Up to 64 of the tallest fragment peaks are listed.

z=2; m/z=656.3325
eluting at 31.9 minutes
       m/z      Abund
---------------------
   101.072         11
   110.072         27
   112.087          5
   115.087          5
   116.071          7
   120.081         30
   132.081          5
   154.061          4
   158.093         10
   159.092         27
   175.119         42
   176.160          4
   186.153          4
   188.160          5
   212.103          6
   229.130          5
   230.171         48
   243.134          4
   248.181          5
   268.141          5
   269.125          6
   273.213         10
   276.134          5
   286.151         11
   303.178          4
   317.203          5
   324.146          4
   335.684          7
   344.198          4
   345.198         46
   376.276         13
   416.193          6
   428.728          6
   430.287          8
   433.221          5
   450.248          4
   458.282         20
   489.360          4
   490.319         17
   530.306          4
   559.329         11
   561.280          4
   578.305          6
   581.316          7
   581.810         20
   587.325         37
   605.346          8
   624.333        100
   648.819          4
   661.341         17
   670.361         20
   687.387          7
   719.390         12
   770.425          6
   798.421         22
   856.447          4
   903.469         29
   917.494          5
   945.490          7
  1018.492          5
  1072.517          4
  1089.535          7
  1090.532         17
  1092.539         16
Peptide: (tmt)-DLEM(ox)QFQR, 0.99
PTMs: a TMT 6/10/11-plex tag on the N-terminus and oxidation on M4
Molecular formula: C53[13C]4H91N14[15N]O18S
Protein match: Carnitine O-palmitoyltransferase 1, muscle isoform (Cpt1b, Q924X2)
Protein positions: 359-366
Explained peaks:
ion	m/z
Q immonium	101.07
R-NH3 immonium	112.09
F immonium	120.08
y1-NH3	158.09
y1	175.12
intact tag	230.17
y2-NH3	286.15
y2	303.18
a1	317.20
b1	345.20
a2	430.29
y3-NH3	433.22
y3	450.25
b2	458.28
a3	559.33
y4-NH3	561.28
y4	578.31
b3	587.33
precursor-CH4SO^2	624.33
y5-CH4SO	661.34
b4-CH4SO	670.36
b5-CH4SO	798.42
y7-CH4SO	903.47
b6-CH4SO	945.49

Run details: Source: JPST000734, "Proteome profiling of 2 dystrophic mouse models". Origin (species): Mus musculus. The sample: strain: C57BL/6 background; material: tibialis anterior muscle; health: mixed: healthy and Duchenne muscular dystrophy models; time: 80 weeks of age; multiplexed genotypes: wild type, mdx, mdx52 (3 mice each); fraction: IEF fraction 34. The proteins had been digested by trypsin. Instrument and fragmentation method: Q Exactive, HCD.